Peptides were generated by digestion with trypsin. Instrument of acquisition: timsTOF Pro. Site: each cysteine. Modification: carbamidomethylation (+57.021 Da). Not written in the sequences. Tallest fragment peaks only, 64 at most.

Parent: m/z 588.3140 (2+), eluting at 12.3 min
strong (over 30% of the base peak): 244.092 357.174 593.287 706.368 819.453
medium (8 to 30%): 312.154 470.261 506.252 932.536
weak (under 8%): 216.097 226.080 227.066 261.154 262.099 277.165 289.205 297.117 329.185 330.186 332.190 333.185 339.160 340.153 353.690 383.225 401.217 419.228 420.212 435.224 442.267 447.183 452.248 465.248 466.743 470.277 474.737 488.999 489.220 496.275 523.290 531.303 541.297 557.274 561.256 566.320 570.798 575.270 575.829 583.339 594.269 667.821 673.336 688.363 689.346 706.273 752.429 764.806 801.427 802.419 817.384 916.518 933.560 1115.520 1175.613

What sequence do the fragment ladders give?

Given a precursor m/z of 588.3140 and a charge of 2+, the neutral mass equals 1174.613 Da.

Beginning at water plus a proton (19.018), read the y ions from the C-terminus:
y2 261.154: +242.136 = perhaps E + L/I, or K + N (order unknown)
y3 332.190: +71.036 = A
y4 419.228: +87.038 = S
y5 506.252: +87.024 = S
y6 593.287: +87.035 = S
y7 706.368: +113.081 = L/I
y8 819.453: +113.085 = L/I
y9 932.536: +113.083 = L/I
Last y -> MH+ (whole peptide): 243.08 = perhaps D + Q, or E + N, or G + W (order unknown)

In the b series, reading runs from the N-terminus and begins at a proton (1.007):
b2 244.092: +243.085 = perhaps D + Q, or E + N, or G + W (order unknown)
b3 357.174: +113.082 = L/I
b4 470.261: +113.087 = L/I
b5 583.339: +113.078 = L/I

These steps get as far as [243.085 Da]LLLSSSA[242.136 Da], leaving the gaps open. Mass does not tell L from I, so L stands for either.

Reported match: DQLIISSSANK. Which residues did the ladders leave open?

243.085: DQ, 243.086 by calculation
242.136: NK, 242.138 by calculation
Calculated mass 1174.619 Da; observed 1174.613 Da.

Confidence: near certain
Ion assignments: a2 (216.10); b2-H2O (226.08); b2-NH3 (227.07); b2 (244.09); y2 (261.15); a3 (329.19); y3 (332.19); b3-H2O (339.16); b3-NH3 (340.15); y7^2 (353.69); b3 (357.17); y4-H2O (401.22); y4 (419.23); a4 (442.27); b4-H2O (452.25); b4 (470.26); y5-NH3 (489.22); y5 (506.25); b5-NH3 (566.32); y6-H2O (575.27); b5 (583.34); y6 (593.29); y7-H2O (688.36); y7-NH3 (689.35); y7 (706.37); y8-NH3 (802.42); y8 (819.45); y9 (932.54); precursor (1175.61)